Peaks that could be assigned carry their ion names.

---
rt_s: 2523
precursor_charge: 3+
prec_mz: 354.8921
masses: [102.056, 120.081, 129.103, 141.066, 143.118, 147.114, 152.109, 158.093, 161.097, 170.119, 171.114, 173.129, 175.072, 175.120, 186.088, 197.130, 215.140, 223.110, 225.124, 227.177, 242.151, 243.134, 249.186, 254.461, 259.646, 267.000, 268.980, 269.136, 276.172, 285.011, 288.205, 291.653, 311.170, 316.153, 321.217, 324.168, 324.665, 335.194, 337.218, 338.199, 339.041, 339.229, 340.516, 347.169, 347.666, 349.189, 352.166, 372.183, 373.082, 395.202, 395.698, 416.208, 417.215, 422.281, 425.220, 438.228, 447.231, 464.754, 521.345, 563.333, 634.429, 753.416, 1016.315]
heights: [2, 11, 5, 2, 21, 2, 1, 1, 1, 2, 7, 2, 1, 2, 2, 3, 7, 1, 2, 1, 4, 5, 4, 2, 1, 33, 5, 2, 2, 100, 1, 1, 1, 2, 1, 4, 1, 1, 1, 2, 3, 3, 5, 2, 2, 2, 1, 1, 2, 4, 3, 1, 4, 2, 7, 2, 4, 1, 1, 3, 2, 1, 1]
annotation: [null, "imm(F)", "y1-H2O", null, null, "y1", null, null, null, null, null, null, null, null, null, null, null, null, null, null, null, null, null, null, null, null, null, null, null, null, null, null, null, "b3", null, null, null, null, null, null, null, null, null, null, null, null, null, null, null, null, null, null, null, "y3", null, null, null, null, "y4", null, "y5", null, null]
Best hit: IDSILVFKK (prob. 0.90)
Calculated mass: 1061.6485 Da | Precursor mass error: +5.6 ppm | Matched intensity: 8% | Cleavages seen: 5 of 8 | Protein: Dynamin-like GTPase MGM1, mitochondrial (MGM1, P32266) | Species: Saccharomyces cerevisiae | Precursor neutral mass: 1061.654 Da | Order taken from the database: I1-S3, F7-K8

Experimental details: The sample analysed here came from Saccharomyces cerevisiae. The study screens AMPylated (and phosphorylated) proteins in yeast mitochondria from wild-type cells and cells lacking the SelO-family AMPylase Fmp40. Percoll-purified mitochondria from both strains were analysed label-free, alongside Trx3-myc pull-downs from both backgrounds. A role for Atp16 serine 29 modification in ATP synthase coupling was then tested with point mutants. The sample: material: mitochondria; genotype: fmp40 deletion; method: Orbitrap Exploris 480, DDA positive mode. The digestion used trypsin. Fragmentation technique: HCD.